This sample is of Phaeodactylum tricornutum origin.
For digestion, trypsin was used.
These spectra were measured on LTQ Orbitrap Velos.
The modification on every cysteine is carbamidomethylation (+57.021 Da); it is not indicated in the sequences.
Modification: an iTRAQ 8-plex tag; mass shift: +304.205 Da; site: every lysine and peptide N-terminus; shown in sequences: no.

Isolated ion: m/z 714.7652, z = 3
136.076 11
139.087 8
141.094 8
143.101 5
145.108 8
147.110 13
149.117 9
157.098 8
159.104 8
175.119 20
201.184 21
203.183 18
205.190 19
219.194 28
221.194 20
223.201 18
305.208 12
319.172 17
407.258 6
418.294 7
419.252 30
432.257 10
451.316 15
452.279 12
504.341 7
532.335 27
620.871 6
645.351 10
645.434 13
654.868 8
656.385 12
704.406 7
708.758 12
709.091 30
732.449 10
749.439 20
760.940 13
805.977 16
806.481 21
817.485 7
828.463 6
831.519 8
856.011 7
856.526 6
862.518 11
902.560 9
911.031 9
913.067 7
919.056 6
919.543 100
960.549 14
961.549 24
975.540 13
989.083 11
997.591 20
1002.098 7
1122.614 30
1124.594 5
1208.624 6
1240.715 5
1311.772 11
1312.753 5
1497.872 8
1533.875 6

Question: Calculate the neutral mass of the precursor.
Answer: M = (m/z − 1.00728) × 3 = 2141.274 Da.

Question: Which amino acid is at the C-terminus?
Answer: Arginine [R].

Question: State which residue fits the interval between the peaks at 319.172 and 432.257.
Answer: Gap 113.085: leucine or isoleucine (L/I), residue mass 113.084.

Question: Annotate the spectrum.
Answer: 175.119 y1 +R, 319.172 y3 +GS, 432.257 y4 +I, 1240.715 y8, 620.871 y8(2+), 1311.772 y9 +A, 656.385 y9(2+), 1497.872 y11 +SV, 749.439 y11(2+), 805.977 y12(2+) +L, 862.518 y13(2+) +L, 419.252 b1 +N, 532.335 b2 +L, 645.434 b3 +L, 732.449 b4 +S, 831.519 b5 +V, 902.560 b6 +A, 806.481 b9(2+) +YKN, 856.011 b10(2+) +V, 504.341 a2, 708.758 parent-18(3+), 709.091 parent-17(3+), 136.076 imm Y

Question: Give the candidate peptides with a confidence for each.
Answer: NLLSVAYKNVIGSR (confident)

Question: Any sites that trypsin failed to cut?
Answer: 1 (after K8).

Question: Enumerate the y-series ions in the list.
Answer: y1, y3, y4, y8, y9, y11, y12 and y13.

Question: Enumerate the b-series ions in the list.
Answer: b1, b2, b3, b4, b5, b6, b9 and b10.

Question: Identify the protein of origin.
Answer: 14-3-3 domain-containing protein (PTTT1_LOCUS22223, A0A8J9X2B9), residues 42 to 55.